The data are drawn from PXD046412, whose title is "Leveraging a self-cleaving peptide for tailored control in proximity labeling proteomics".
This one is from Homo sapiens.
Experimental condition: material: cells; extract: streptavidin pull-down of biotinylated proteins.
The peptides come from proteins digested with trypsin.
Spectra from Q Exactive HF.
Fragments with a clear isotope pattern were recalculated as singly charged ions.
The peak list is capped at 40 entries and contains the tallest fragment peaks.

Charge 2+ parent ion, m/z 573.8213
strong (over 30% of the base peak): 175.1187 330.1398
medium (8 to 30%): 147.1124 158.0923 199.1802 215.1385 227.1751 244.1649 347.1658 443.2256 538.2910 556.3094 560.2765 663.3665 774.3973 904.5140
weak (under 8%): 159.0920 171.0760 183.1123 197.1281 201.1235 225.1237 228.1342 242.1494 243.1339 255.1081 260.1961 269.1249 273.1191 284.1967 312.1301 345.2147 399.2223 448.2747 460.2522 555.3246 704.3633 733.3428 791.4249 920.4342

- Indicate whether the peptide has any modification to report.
  No.

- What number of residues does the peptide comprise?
  Its length is 10 residues.

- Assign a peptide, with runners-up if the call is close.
  1. EILQNTTSLK [99%]

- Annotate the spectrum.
  147.1124 = y1, 215.1385 = a2, 225.1237 = b2-H2O, 243.1339 = b2, 260.1961 = y2, 448.2747 = y4, 663.3665 = y6, 774.3973 = y7-NH3, 791.4249 = y7, 904.5140 = y8

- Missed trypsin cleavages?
  None present.